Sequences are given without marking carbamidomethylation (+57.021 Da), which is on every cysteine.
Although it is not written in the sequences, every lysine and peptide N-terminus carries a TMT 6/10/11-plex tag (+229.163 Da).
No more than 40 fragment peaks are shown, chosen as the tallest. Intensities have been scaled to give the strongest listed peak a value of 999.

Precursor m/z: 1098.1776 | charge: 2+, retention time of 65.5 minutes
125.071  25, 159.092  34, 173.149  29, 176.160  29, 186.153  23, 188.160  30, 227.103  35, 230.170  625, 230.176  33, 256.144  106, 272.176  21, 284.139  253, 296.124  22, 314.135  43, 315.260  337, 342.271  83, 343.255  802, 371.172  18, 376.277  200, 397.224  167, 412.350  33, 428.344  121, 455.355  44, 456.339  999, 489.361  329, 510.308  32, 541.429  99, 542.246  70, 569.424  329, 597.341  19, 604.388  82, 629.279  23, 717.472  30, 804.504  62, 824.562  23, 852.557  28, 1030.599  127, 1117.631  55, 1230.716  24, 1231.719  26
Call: ILIPWLLSPESLDIK [0.99]
Modified residues: only the fixed ones
Formula: C100[13C]8H177N19[15N]2O26
Monoisotopic mass: 2194.3383 Da
Mass error: +1.1 ppm
Share of listed intensity explained: 93%
Backbone bonds with an ion: 12 of 14
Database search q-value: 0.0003
Species: Rattus norvegicus
Observed mass: 2194.341 Da
Order not fixed by the main ion series: P4-W5, P9-E10
Identified fragments:
456.34  b2
343.26  b1
230.17  cleaved tag
315.26  a1
489.36  y2
569.42  b3
284.14  int PW
376.28  y1
397.22  int IPW
1030.60  y7
428.34  a2
256.14  int PW-CO
541.43  a3
604.39  y3
542.25  int PESLD
804.50  y5
1117.63  y8
314.14  int SPE
227.10  int PE
159.09  imm W
510.31  int LIPW
717.47  y4
852.56  b5
1231.72  y9 iso1
1230.72  y9
824.56  a5
296.12  int SPE-H2O
597.34  int PWLLS

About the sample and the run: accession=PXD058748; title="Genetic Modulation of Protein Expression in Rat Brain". The sample under study is from Rattus norvegicus. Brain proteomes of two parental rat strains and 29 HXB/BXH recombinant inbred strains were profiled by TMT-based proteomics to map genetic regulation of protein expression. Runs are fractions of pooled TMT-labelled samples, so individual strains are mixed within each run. Conditions of this sample: material: whole brain. The sample was digested using trypsin. Tandem mass spectra were obtained on Orbitrap Fusion by means of HCD fragmentation.